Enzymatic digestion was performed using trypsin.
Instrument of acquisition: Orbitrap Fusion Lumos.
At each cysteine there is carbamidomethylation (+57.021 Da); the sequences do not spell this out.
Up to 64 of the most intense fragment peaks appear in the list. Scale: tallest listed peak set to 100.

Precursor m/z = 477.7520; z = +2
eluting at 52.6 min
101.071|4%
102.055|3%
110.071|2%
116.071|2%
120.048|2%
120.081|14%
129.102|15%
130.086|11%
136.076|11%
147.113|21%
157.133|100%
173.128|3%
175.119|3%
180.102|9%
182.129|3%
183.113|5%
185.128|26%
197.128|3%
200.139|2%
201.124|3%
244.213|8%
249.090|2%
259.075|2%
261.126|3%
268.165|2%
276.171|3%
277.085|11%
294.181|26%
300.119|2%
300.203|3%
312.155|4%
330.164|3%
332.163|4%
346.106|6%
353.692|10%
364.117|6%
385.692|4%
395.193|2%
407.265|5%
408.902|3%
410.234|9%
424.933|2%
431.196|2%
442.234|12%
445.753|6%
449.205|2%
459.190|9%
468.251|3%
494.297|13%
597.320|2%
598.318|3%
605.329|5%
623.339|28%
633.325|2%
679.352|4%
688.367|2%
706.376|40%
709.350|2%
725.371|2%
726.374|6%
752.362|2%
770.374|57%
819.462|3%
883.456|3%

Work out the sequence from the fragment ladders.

Charge 2+ and m/z 477.7520 put the neutral mass of the precursor at 953.489 Da.

y series, C-terminal end first, starting from the mass of water plus a proton (19.018):
y1 147.113: +128.095 = K
y2 294.181: +147.068 = F
y3 407.265: +113.084 = L/I
y4 494.297: +87.032 = S
y5 623.339: +129.042 = E
y6 770.374: +147.035 = M(+15.99)
y7 883.456: +113.082 = L/I
Gap between the last y ion and the whole peptide (MH+): 71.04 = A

b ions read from the N-terminal end; the starting point is a proton (1.007):
b2 185.128: +184.121 = a gap that may be A + L/I (this step gives no order)
b3 332.163: +147.035 = M(+15.99)

The matched peptide reads ALM(+15.99)ESIFK and has a calculated mass of 953.489 Da. These steps cannot tell L from I.

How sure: 99%
Matched peaks: 157.133 a2 | 770.374 y6 | 706.376 y6-64 | 623.339 y5 | 294.181 y2 | 185.128 b2 | 147.113 y1 | 129.102 y1-18 | 120.081 immonium F | 494.297 y4 | 442.234 y7^2 | 277.085 int(M(+15.99)E) | 130.086 y1-17 | 353.692 y6-64^2 | 410.234 y7-64^2 | 364.117 int(M(+15.99)ES) | 346.106 int(M(+15.99)ES-18) | 445.753 precursor-64^2 | 407.265 y3 | 183.113 int(SI-18) | 605.329 y5-18 | 332.163 b3 | 385.692 y6^2 | 312.155 int(ESI-18) | 883.456 y7 | 261.126 int(LM(+15.99)) | 102.055 immonium E | 819.462 y7-64 | 201.124 int(SI) | 276.171 y2-18 | 173.128 int(SI-28) | 330.164 int(ESI) | 752.362 y6-18 | 268.165 b3-64 | 597.320 b6-64 | 249.090 int(M(+15.99)E-28) | 259.075 int(M(+15.99)E-18)